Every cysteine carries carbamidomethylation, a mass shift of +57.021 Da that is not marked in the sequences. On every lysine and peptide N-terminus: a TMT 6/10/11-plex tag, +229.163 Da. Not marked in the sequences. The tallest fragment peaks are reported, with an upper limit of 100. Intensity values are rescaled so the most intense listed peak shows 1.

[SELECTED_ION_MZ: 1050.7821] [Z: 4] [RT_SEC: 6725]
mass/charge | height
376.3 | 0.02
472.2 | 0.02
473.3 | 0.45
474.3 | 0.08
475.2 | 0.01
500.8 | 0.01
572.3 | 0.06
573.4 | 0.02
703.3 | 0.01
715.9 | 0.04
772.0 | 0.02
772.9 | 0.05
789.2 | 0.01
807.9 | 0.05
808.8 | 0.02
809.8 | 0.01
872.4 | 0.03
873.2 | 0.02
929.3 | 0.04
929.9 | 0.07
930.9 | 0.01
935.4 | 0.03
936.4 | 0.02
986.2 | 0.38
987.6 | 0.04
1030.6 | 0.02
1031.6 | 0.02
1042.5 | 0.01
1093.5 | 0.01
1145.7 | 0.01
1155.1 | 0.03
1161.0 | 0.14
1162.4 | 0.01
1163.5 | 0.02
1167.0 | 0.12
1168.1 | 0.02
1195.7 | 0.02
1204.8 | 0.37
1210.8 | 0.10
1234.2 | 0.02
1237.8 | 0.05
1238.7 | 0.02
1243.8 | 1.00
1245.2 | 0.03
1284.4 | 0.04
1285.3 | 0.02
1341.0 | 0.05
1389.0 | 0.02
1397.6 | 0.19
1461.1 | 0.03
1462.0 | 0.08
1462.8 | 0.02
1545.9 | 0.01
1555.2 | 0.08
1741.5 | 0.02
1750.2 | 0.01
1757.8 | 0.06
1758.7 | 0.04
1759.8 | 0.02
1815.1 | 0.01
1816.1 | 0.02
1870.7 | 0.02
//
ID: EERGEAVDEGEIAENLPEQEILIQSVCETMVPK (0.99)
Matched intensity: 33%
Backbone bonds with an ion: 10 of 32
Source protein: Cytoplasmic dynein 1 heavy chain 1 (Dync1h1, Q9JHU4)
Taxon: Mus musculus
Neutral mass: 4199.099 Da
Ion assignments: {"376.3": "y1", "473.3": "y2", "572.3": "y3", "715.9": "b11²⁺", "807.9": "b13²⁺", "872.4": "b14²⁺", "986.2": "b16²⁺", "1341.0": "b22²⁺", "1397.6": "b23²⁺", "1461.1": "b24²⁺", "474.3": "y2 iso1", "573.4": "y3 iso1"}

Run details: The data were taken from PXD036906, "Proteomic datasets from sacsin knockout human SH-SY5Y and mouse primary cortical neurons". Material from Mus musculus was analysed. Enzymatic digestion was performed using trypsin. How were the ions fragmented? By CID. Fragment m/z values are accurate only to about 0.5.